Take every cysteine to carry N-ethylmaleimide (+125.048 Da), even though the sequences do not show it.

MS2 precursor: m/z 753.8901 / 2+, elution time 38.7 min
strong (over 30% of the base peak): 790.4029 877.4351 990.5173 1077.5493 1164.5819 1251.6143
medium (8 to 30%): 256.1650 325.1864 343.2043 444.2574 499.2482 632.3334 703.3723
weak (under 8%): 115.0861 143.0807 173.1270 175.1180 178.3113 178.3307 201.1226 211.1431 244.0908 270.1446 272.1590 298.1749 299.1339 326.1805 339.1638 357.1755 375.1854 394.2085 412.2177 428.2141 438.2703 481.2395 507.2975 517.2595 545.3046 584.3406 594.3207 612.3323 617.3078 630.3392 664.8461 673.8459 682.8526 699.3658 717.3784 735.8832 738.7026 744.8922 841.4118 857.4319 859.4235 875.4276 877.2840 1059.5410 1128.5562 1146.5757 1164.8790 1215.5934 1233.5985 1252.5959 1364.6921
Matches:
- AALSSSLSSASTTPAR (99%)
PTMs: none
Elemental formula: C61H107N19O25
Calculated mass: 1505.7686 Da
Precursor error: -1.9 ppm
Order not fixed by the main ion series: P14-A15
Explained peaks:
m/z 115.0861: a2
m/z 143.0807: b2
m/z 173.1270: internal-LS-CO
m/z 175.1180: y1
m/z 201.1226: internal-LS
m/z 256.1650: b3
m/z 270.1446: internal-TPA
m/z 272.1590: internal-ALS
m/z 325.1864: b4-H2O
m/z 326.1805: y3-NH3
m/z 375.1854: internal-LSSS
m/z 412.2177: b5-H2O
m/z 444.2574: y4
m/z 499.2482: b6-H2O
m/z 517.2595: b6
m/z 545.3046: y5
m/z 612.3323: b7-H2O
m/z 617.3078: y13-H2O++
m/z 630.3392: b7
m/z 632.3334: y6
m/z 673.8459: y14-H2O++
m/z 682.8526: y14++
m/z 699.3658: b8-H2O
m/z 703.3723: y7
m/z 717.3784: b8
m/z 744.8922: precursor-H2O++
m/z 790.4029: y8
m/z 857.4319: b10-H2O
m/z 859.4235: y9-H2O
m/z 877.4351: y9
m/z 990.5173: y10
m/z 1059.5410: y11-H2O
m/z 1077.5493: y11
m/z 1164.5819: b13
m/z 1233.5985: y13-H2O
m/z 1251.6143: y13
m/z 1364.6921: y14

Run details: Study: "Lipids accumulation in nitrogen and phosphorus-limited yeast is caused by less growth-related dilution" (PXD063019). The study's record names Yarrowia lipolytica and Rhodotorula toruloides. Conditions of this sample: strain: IFO0880; material: cells; method: label-free data-dependent acquisition, Orbitrap Fusion Lumos. Cleavage enzyme: trypsin. The fragments were produced by HCD.